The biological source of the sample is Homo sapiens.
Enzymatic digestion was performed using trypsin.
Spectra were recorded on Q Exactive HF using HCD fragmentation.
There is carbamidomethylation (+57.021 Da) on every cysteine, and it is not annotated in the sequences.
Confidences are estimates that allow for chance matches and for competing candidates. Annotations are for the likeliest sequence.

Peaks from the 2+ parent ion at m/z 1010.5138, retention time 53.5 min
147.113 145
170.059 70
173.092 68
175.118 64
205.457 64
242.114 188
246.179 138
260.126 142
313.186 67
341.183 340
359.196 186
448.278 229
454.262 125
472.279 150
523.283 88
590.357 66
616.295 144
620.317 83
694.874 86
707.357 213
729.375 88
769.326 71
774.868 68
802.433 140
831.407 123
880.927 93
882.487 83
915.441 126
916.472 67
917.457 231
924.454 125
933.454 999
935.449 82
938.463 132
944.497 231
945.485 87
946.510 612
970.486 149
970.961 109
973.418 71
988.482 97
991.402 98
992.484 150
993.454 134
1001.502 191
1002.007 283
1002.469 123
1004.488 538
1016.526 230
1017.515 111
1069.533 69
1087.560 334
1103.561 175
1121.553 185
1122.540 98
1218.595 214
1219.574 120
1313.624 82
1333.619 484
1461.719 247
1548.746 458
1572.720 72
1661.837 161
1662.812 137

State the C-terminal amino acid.
Lysine, symbol K.

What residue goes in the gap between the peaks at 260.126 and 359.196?
Gap: 99.070 | Match: valine (V) | Residue mass: 99.068

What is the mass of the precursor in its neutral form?
2019.013 Da, from (m/z − 1.00728) × 2.

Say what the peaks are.
* 147.113 = y1
* 173.092 = b2
* 242.114 = b3-H2O
* 246.179 = y2
* 260.126 = b3
* 341.183 = b4-H2O
* 359.196 = b4
* 448.278 = y4
* 454.262 = b5-H2O
* 472.279 = b5
* 620.317 = y6
* 707.357 = y7
* 774.868 = y15²⁺
* 802.433 = b8
* 831.407 = y16²⁺
* 915.441 = y9-H2O
* 917.457 = b9
* 924.454 = y18²⁺
* 933.454 = y9
* 1001.502 = precursor-H2O²⁺
* 1002.007 = precursor-NH3²⁺
* 1004.488 = y10
* 1016.526 = b10
* 1069.533 = b11-H2O
* 1087.560 = b11
* 1103.561 = y11
* 1218.595 = y12
* 1333.619 = y13
* 1461.719 = y14
* 1548.746 = y15
* 1572.720 = b16
* 1661.837 = y16

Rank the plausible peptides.
TASVLSKDDVAPESGDTTVK (prob. 99%)

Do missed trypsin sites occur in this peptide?
Count: 1. Location: after K7.

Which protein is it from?
Ribosomal L1 domain-containing protein 1 (RSL1D1, O76021), residues 312 to 331.

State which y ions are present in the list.
y1, y2, y4, y6, y7, y9, y10, y11, y12, y13, y14, y15, y16 and y18.

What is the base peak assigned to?
The ion observed at m/z 933.454 is y9. It represents the last 9 residues (PESGDTTVK), charge 1+.